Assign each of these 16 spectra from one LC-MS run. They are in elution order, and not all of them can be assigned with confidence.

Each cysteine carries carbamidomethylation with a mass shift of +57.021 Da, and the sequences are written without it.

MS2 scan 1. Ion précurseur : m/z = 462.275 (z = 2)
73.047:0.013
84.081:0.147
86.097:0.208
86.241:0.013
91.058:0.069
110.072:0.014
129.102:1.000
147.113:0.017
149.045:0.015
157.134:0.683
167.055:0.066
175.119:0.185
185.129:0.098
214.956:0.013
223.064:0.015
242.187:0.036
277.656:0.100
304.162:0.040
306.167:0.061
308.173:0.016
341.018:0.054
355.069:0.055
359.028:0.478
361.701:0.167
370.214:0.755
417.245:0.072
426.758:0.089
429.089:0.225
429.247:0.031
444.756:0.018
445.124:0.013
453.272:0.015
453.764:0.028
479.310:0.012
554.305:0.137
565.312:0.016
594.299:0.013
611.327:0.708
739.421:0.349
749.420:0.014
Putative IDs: {"AIKGHIER": "99%"}
Explained intensity: 65% | Backbone bonds with an ion: 7 of 7 | Taxon: Nasonia vitripennis | Order taken from the database: none
Assignments: 84.081 is imm. K-NH3 | 86.097 is imm. L/I | 110.072 is imm. H | 157.134 is a2 | 175.119 is y1 | 185.129 is b2 | 242.187 is internal-IK | 277.656 is y4++ | 304.162 is y2 | 306.167 is y5++ | 308.173 is internal-GHI | 361.701 is y6-NH3++ | 370.214 is y6++ | 417.245 is y3 | 426.758 is y7++ | 453.272 is precursor-H2O++ | 453.764 is precursor-NH3++ | 554.305 is y4 | 594.299 is y5-NH3 | 611.327 is y5 | 739.421 is y6

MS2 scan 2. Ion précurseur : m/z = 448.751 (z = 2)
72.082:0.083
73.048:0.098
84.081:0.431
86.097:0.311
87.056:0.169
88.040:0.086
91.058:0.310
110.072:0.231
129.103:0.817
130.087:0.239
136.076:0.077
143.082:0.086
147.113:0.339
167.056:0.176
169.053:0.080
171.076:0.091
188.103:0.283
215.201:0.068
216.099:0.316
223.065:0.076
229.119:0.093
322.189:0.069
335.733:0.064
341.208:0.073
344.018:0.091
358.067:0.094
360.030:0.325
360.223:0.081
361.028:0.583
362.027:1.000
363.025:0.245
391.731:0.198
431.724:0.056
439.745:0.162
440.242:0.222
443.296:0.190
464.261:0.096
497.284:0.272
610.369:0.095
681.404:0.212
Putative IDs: {"NTALHAAAK": "99%"}
Explained intensity: 53% | Backbone bonds with an ion: 6 of 8 | Taxon: Nasonia vitripennis | Order taken from the database: none
Assignments: 84.081 is imm. K-NH3 | 86.097 is imm. L/I | 87.056 is a1 | 110.072 is imm. H | 129.103 is y1-H2O | 130.087 is y1-NH3 | 147.113 is y1 | 188.103 is a2 | 216.099 is b2 | 322.189 is internal-ALH | 341.208 is y7++ | 360.223 is y4 | 391.731 is y8++ | 439.745 is precursor-H2O++ | 440.242 is precursor-NH3++ | 497.284 is y5 | 610.369 is y6 | 681.404 is y7

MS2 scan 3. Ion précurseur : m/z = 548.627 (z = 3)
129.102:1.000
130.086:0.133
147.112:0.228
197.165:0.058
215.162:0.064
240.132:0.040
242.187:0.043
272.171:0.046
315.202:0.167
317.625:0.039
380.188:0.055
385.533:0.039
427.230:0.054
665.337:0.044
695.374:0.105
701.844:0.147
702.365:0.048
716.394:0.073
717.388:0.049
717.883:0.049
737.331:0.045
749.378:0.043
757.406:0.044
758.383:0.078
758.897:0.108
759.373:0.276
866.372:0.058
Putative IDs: {"KLEEEKKPM[Oxidation]AEPAK": "90%"}
Explained intensity: 75% | Backbone bonds with an ion: 6 of 13 | Taxon: Nasonia vitripennis | Order taken from the database: E3-K6, P8-E11, P12-A13
Assignments: 129.102 is y1-H2O | 130.086 is y1-NH3 | 147.112 is y1 | 242.187 is b2 | 315.202 is y3 | 380.188 is y7++ | 665.337 is b11++ | 695.374 is y7-CH4SO | 701.844 is y12++ | 749.378 is b13++ | 757.406 is b6 | 758.383 is y13++ | 759.373 is y7

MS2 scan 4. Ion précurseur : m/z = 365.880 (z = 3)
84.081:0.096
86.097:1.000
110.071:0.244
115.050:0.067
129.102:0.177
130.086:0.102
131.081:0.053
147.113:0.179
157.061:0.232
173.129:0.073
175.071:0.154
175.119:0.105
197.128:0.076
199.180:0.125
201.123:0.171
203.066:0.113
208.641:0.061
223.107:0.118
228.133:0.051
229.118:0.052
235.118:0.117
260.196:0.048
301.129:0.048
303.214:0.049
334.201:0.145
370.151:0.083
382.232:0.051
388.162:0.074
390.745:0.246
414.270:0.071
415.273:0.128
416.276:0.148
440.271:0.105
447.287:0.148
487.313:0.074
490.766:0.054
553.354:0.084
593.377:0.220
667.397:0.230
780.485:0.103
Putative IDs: {"SDILNLHKR": "99%"}
Explained intensity: 57% | Backbone bonds with an ion: 7 of 8 | Taxon: Nasonia vitripennis | Order taken from the database: S1-D2
Assignments: 84.081 is imm. K-NH3 | 86.097 is imm. L/I | 110.071 is imm. H | 175.071 is a2 | 175.119 is y1 | 201.123 is internal-DI-CO | 203.066 is b2 | 228.133 is internal-LN | 229.118 is internal-DI | 303.214 is y2 | 334.201 is y5++ | 382.232 is y6-NH3++ | 390.745 is y6++ | 440.271 is y3 | 447.287 is y7++ | 553.354 is y4 | 667.397 is y5 | 780.485 is y6

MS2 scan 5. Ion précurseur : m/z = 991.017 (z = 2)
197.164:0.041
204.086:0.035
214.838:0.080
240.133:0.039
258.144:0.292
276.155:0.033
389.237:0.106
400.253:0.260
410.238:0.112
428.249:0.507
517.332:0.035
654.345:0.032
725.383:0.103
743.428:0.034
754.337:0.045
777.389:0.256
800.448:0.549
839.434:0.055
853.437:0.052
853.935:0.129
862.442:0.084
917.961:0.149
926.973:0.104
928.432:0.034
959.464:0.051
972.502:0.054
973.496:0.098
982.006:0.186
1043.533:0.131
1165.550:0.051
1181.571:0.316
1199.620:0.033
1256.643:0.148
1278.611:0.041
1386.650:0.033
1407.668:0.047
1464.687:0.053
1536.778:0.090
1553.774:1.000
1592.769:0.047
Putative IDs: {"KEGIPAEGGVAGDGPEKIEK": "99%"}
Explained intensity: 87% | Backbone bonds with an ion: 13 of 19 | Taxon: Nasonia vitripennis | Order taken from the database: G3-I4, P5-E7, G9-V10, G12-D13, P15-E16
Assignments: 240.133 is b2-H2O | 258.144 is b2 | 276.155 is y2 | 389.237 is y3 | 400.253 is a4 | 410.238 is b4-H2O | 428.249 is b4 | 517.332 is y4 | 725.383 is b7 | 743.428 is y6 | 777.389 is y16++ | 800.448 is y7 | 853.437 is b18++ | 853.935 is y18-NH3++ | 862.442 is y18++ | 917.961 is b19++ | 926.973 is y19++ | 972.502 is y9 | 982.006 is precursor-H2O++ | 1043.533 is y10 | 1181.571 is b13 | 1199.620 is y12 | 1256.643 is y13 | 1464.687 is b16 | 1553.774 is y16 | 1592.769 is b17

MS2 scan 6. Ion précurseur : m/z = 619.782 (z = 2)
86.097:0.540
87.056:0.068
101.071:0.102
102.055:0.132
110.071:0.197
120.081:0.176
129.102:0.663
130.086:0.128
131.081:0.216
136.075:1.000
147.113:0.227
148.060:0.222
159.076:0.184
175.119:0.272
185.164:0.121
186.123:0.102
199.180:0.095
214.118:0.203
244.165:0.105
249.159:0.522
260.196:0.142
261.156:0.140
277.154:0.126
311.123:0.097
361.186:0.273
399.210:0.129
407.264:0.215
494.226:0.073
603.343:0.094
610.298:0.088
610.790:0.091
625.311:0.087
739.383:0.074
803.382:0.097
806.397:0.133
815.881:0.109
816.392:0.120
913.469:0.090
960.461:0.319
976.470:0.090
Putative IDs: {"LVQQESENYE": "60%", "FDM[Oxidation]ELDDLPK": "5%"}
Assignments under the best match: 86.097 is imm. L/I | 87.056 is imm. N | 101.071 is imm. Q | 102.055 is imm. E | 136.075 is imm. Y | 148.060 is y1 | 185.164 is a2 | 311.123 is y2

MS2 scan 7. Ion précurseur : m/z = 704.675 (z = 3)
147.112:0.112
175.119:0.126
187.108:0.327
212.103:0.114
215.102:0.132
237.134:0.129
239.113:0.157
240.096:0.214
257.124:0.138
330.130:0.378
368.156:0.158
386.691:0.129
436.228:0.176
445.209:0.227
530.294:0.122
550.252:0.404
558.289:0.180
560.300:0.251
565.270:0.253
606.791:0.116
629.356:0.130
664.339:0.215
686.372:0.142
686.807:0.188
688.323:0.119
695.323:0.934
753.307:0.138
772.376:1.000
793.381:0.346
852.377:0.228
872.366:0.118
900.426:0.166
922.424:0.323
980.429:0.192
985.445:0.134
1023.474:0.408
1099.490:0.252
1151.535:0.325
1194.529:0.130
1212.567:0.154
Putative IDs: {"GYVHHYDINIQPDKCPR": "90%"}
Explained intensity: 30% | Backbone bonds with an ion: 7 of 16 | Taxon: Nasonia vitripennis | Order taken from the database: G1-D7, P12-D13, K14-P16
Assignments: 175.119 is y1 | 386.691 is y6++ | 550.252 is b9++ | 560.300 is y4 | 606.791 is b10++ | 772.376 is y6 | 872.366 is b7 | 900.426 is y7 | 985.445 is b8 | 1099.490 is b9 | 1212.567 is b10
Apparently also in the isolation window: QQQTEEVENFR (2+), giving 257.124 is b2 | 436.228 is y3 | 565.270 is y4 | 664.339 is y5 | 793.381 is y6 | 922.424 is y7 | 1023.474 is y8 | 1151.535 is y9

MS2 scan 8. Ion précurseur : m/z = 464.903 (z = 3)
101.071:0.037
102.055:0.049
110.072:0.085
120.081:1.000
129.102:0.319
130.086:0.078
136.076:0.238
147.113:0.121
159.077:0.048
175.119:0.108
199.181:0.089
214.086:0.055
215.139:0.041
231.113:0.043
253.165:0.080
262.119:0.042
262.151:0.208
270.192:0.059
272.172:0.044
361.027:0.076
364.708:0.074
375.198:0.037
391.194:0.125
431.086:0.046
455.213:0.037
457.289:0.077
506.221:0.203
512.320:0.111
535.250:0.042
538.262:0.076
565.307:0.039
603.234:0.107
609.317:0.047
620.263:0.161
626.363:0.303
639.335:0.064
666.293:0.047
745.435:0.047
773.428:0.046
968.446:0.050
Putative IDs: {"LRLENFNDESR": "90%"}
Explained intensity: 58% | Backbone bonds with an ion: 8 of 10 | Taxon: Nasonia vitripennis | Order taken from the database: L1-R2, L3-E4
Assignments: 102.055 is imm. E | 120.081 is imm. F | 175.119 is y1 | 253.165 is b2-NH3 | 262.119 is internal-NF | 262.151 is y2 | 270.192 is b2 | 391.194 is y3 | 506.221 is y4 | 512.320 is b4 | 603.234 is y5-NH3 | 620.263 is y5 | 626.363 is b5 | 745.435 is a6 | 773.428 is b6

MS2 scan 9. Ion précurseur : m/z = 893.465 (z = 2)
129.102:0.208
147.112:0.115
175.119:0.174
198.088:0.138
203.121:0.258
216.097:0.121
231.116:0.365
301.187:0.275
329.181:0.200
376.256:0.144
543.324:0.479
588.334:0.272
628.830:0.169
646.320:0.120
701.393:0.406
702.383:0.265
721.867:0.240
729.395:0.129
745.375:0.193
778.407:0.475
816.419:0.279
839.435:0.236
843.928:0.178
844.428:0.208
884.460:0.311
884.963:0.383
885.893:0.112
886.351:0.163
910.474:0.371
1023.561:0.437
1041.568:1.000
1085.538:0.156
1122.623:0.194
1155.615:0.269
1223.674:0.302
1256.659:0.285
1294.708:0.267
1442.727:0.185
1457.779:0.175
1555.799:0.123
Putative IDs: {"VMLGETNPKDSAPGTIR": "99%"}
Explained intensity: 61% | Backbone bonds with an ion: 10 of 16 | Taxon: Nasonia vitripennis | Order taken from the database: G4-E5, P8-K9, S11-A12, P13-I16
Assignments: 175.119 is y1 | 203.121 is a2 | 231.116 is b2 | 543.324 is y5 | 628.830 is y12++ | 701.393 is y7 | 721.867 is y14++ | 778.407 is y15++ | 816.419 is y8 | 843.928 is y16++ | 844.428 is y16++ 13C | 884.460 is precursor-H2O++ | 884.963 is precursor-H2O++ 13C | 1023.561 is y10-H2O | 1041.568 is y10 | 1085.538 is b10 | 1155.615 is y11 | 1256.659 is y12 | 1442.727 is y14 | 1555.799 is y15
Apparently also in the isolation window: ASGLYATVIAHNPDTKK (2+), giving 147.112 is y1 | 216.097 is b3 | 329.181 is b4 | 376.256 is y3 | 588.334 is y5 | 839.435 is y7 | 910.474 is y8 | 1122.623 is y10 | 1223.674 is y11 | 1294.708 is y12 | 1457.779 is y13

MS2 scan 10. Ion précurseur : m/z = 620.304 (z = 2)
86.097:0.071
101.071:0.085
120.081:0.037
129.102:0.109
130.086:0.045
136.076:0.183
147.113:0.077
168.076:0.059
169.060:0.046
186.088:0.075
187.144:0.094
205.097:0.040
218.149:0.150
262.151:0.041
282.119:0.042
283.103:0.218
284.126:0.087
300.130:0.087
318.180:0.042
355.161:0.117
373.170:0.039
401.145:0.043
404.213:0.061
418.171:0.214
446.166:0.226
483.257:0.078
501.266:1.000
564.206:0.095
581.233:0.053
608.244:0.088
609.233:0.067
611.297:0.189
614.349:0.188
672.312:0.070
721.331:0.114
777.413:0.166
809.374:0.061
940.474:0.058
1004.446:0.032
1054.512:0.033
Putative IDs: {"QGNYYIPGEAK": "99%"}
Explained intensity: 82% | Backbone bonds with an ion: 8 of 10 | Taxon: Nasonia vitripennis | Order taken from the database: Q1-G2, G8-E9
Assignments: 86.097 is imm. L/I | 101.071 is a1 | 129.102 is y1-H2O | 130.086 is y1-NH3 | 136.076 is imm. Y | 147.113 is y1 | 168.076 is b2-H2O | 169.060 is b2-NH3 | 186.088 is b2 | 218.149 is y2 | 282.119 is b3-H2O | 283.103 is b3-NH3 | 284.126 is internal-PGE | 300.130 is b3 | 355.161 is internal-PGEA | 404.213 is y4 | 446.166 is b4-NH3 | 483.257 is y5-H2O | 501.266 is y5 | 608.244 is b5-H2O | 609.233 is b5-NH3 | 611.297 is precursor-H2O++ | 614.349 is y6 | 721.331 is b6-H2O | 777.413 is y7 | 940.474 is y8 | 1004.446 is b9-H2O | 1054.512 is y9

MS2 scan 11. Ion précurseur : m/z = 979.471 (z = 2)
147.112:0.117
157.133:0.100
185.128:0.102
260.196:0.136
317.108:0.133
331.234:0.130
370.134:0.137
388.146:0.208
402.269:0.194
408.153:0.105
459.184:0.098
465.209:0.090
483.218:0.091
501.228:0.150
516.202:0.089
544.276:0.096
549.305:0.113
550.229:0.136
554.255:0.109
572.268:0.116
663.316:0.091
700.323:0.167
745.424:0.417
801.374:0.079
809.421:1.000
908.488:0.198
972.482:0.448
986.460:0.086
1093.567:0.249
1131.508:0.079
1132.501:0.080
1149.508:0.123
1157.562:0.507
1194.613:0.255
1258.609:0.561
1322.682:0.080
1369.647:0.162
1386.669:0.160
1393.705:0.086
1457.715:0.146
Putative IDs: {"LAGGSDAQTGQYPYM[Oxidation]AAIK": "99%"}
Explained intensity: 87% | Backbone bonds with an ion: 12 of 18 | Taxon: Nasonia vitripennis | Order taken from the database: L1-A2, G3-D6, G10-Q11, P13-Y14
Assignments: 147.112 is y1 | 157.133 is a2 | 185.128 is b2 | 260.196 is y2 | 317.108 is internal-GGSD | 331.234 is y3 | 402.269 is y4 | 483.218 is b6-H2O | 501.228 is b6 | 549.305 is y5 | 550.229 is internal-PYM[Oxidation]AA | 554.255 is b7-H2O | 572.268 is b7 | 663.316 is internal-PYM[Oxidation]AAI | 700.323 is b8 | 745.424 is y7-CH4SO | 801.374 is b9 | 809.421 is y7 | 908.488 is y8-CH4SO | 972.482 is y8 | 1093.567 is y10-CH4SO | 1131.508 is b12-H2O | 1132.501 is b12-H2O 13C | 1149.508 is b12 | 1157.562 is y10 | 1194.613 is y11-CH4SO | 1258.609 is y11 | 1369.647 is y12-NH3 | 1386.669 is y12 | 1393.705 is y13-CH4SO | 1457.715 is y13

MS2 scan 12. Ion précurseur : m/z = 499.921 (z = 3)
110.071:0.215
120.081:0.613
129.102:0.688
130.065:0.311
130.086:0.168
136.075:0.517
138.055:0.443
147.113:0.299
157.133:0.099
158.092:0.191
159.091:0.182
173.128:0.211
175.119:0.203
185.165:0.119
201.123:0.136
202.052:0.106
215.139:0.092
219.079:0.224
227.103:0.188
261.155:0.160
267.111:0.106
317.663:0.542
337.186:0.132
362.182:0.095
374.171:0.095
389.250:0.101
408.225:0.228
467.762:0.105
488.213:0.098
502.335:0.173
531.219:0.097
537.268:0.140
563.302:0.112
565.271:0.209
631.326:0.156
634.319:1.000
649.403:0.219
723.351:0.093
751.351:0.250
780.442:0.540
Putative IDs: {"NAIHEWLPEFNK": "99%"}
Explained intensity: 56% | Backbone bonds with an ion: 7 of 11 | Order taken from the database: N1-E5
Assignments: 110.071 is imm. H | 120.081 is imm. F | 129.102 is y1-H2O | 130.086 is y1-NH3 | 147.113 is y1 | 158.092 is a2 | 159.091 is imm. W | 227.103 is internal-PE | 261.155 is y2 | 267.111 is internal-HE | 317.663 is y5++ | 374.171 is internal-PEF | 408.225 is y3 | 488.213 is internal-PEFN | 537.268 is y4 | 565.271 is b5 | 634.319 is y5 | 751.351 is b6

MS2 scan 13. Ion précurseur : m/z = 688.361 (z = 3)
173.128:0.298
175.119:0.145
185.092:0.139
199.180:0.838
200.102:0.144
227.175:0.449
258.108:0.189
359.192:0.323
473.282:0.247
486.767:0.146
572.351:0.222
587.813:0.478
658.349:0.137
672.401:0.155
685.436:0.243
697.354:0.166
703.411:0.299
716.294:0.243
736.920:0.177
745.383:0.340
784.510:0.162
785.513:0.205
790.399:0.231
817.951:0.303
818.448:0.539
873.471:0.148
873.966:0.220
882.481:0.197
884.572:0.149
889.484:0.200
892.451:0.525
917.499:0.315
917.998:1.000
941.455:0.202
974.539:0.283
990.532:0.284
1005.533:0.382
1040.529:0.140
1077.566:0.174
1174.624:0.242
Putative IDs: {"QEIISVSSDVLFSNGKPDK": "90%"}
Explained intensity: 23% | Backbone bonds with an ion: 8 of 18 | Taxon: Nasonia vitripennis | Order taken from the database: Q1-E2, S5-V6, S7-V10, N14-K16, P17-K19
Assignments: 258.108 is b2 | 359.192 is y3 | 658.349 is y6 | 697.354 is y13++ | 745.383 is y7 | 790.399 is y15++ | 892.451 is y8 | 941.455 is b9-H2O | 1005.533 is y9 | 1040.529 is b10-H2O
Apparently also in the isolation window: SLPSTWTLQSVR (2+), giving 175.119 is y1 | 703.411 is y6 | 889.484 is y7 | 990.532 is y8 | 1077.566 is y9 | 1174.624 is y10

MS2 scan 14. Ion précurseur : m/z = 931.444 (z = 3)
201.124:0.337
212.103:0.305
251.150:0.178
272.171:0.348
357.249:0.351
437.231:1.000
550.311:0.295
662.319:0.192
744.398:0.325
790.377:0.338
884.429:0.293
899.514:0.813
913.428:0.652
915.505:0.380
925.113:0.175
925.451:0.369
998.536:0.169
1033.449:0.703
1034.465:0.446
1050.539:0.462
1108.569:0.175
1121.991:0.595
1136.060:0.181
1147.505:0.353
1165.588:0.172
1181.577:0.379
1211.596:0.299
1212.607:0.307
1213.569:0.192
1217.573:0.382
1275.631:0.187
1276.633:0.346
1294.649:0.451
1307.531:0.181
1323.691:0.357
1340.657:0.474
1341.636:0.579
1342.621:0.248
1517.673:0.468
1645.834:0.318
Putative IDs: {"LWHIPEAGLEEPLCNPECTFSHR": "90%"}
Explained intensity: 30% | Backbone bonds with an ion: 6 of 22 | Order taken from the database: L1-H3, P5-E11, P12-L13, P16-R23
Assignments: 272.171 is a2 | 437.231 is b3 | 550.311 is b4 | 1033.449 is y8 | 1121.991 is y19++ | 1147.505 is y9 | 1275.631 is b11 | 1307.531 is y10 | 1517.673 is y12 | 1645.834 is b14

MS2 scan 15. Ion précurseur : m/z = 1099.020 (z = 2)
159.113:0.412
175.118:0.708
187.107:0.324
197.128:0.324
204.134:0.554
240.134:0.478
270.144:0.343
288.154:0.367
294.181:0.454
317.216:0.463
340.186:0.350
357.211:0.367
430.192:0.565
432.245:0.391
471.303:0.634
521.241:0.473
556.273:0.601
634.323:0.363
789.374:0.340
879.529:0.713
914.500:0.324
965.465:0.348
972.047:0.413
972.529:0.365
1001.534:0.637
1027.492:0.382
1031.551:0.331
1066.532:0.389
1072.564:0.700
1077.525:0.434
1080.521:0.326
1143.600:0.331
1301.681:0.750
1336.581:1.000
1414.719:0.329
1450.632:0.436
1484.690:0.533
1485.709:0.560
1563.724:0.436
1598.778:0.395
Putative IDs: {"LPM[Oxidation]YILNPNEEFAQDMQK": "90%"}
Explained intensity: 21% | Backbone bonds with an ion: 5 of 17 | Order taken from the database: L1-Y4, P8-N9, E10-K18
Assignments: 294.181 is b3-CH4SO | 521.241 is b4 | 634.323 is b5 | 1072.564 is b9 | 1336.581 is y11 | 1450.632 is y12 | 1563.724 is y13

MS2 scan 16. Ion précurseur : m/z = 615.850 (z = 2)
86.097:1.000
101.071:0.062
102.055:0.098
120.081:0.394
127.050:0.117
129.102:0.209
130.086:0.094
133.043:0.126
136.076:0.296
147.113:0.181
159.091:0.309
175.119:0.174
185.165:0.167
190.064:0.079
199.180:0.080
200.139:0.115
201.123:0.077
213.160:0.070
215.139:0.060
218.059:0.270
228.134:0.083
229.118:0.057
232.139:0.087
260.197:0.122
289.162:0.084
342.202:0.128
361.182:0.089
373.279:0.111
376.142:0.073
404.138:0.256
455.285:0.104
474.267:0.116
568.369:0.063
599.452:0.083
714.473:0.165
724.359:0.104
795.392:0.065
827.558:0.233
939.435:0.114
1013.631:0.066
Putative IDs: {"CGWLDLILLK": "99%"}
Explained intensity: 61% | Backbone bonds with an ion: 7 of 9 | Taxon: Nasonia vitripennis | Order taken from the database: C1-G2
Assignments: 86.097 is imm. L/I | 129.102 is y1-H2O | 130.086 is y1-NH3 | 133.043 is a1 | 147.113 is y1 | 159.091 is imm. W | 190.064 is a2 | 201.123 is internal-LD-CO | 218.059 is b2 | 229.118 is internal-LD | 260.197 is y2 | 342.202 is internal-LDL | 373.279 is y3 | 376.142 is a3 | 404.138 is b3 | 455.285 is internal-LDLI | 599.452 is y5 | 714.473 is y6 | 827.558 is y7 | 1013.631 is y8

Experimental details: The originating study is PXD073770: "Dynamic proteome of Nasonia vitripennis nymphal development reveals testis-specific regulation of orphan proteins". The biological material was derived from Nasonia vitripennis. Tissues crushed in liquid nitrogen, lysed in PBS with 0.1% SDS and protease inhibitors; 15 µg short-run SDS-PAGE, single band in-gel reduced, alkylated, trypsin-digested; label-free nanoLC-MS/MS on Q Exactive HF. Enzyme used for proteolysis: trypsin. The instrument used was Q Exactive HF.